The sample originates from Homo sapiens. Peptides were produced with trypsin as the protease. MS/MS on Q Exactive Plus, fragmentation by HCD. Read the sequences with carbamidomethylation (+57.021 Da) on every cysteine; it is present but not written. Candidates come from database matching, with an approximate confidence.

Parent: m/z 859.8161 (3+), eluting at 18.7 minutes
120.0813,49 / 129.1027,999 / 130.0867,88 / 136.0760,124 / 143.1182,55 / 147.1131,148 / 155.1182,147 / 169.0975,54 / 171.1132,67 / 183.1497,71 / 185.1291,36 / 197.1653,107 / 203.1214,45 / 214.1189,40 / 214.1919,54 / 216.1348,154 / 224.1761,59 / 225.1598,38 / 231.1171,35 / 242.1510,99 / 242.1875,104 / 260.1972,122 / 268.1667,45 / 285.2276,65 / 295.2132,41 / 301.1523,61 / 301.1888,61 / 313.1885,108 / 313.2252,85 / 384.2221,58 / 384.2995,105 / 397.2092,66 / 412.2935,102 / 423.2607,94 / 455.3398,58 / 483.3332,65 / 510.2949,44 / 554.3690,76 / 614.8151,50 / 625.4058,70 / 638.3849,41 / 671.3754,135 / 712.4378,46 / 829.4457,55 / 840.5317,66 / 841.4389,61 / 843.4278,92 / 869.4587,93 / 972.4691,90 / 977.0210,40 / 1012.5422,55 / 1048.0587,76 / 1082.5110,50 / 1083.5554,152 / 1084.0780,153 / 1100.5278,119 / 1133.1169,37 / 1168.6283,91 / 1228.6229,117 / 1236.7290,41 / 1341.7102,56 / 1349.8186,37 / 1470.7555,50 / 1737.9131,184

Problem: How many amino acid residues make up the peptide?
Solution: Its length is 24 residues.

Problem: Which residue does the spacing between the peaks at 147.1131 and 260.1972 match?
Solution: Gap: 113.0841 | Match: leucine or isoleucine (L/I) | Residue mass: 113.0841

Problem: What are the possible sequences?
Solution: {"KIAVAAASKPAVEIKQEGDTFYIK": 0.99}

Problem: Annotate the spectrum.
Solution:
y1-H2O: 129.10
y15: 1737.91
internal SK: 216.13
y1: 147.11
y5: 671.38
imm Y: 136.08
y2: 260.20
y9: 1100.53
y10: 1228.62
internal SKP: 313.19
a4: 384.30
b2: 242.19
b4: 412.29
internal AVA: 242.15
y3: 423.26
y15²⁺: 869.46
y7: 843.43
y22²⁺: 1168.63
y8: 972.47
y1-NH3: 130.09
b3: 313.23
y19²⁺: 1048.06
b6: 554.37
b7: 625.41
internal AV: 171.11
b9: 840.53
internal PAVE: 397.21
b5: 483.33
a3: 285.23
internal AAAS: 301.15
b2-H2O: 224.18
internal ASKP: 384.22
y11: 1341.71
internal AV-CO: 143.12
y18²⁺: 1012.54
internal PA: 169.10
a2: 214.19
y9-H2O: 1082.51
y10²⁺: 614.82
y12: 1470.76
imm F: 120.08
b8: 712.44
internal PAV: 268.17
internal PAVEI: 510.29
b13: 1236.73
b3-H2O: 295.21
internal PAVEIK: 638.38
internal AAA: 214.12
y17²⁺: 977.02
b2-NH3: 225.16
b14: 1349.82
y21²⁺: 1133.12
internal IA: 185.13

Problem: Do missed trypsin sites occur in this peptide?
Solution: It contains 2, located after K1 and K15.

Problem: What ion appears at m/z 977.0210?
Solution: m/z 977.0210 is identified as y17²⁺, representing the last 17 residues (SKPAVEIKQEGDTFYIK), charge 2+.

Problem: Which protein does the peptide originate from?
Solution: Cellular retinoic acid-binding protein 2 (CRABP2, P29373), residues 31 to 54.

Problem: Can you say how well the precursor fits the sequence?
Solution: A theoretical m/z of 859.8144 puts the error at +2.0 ppm.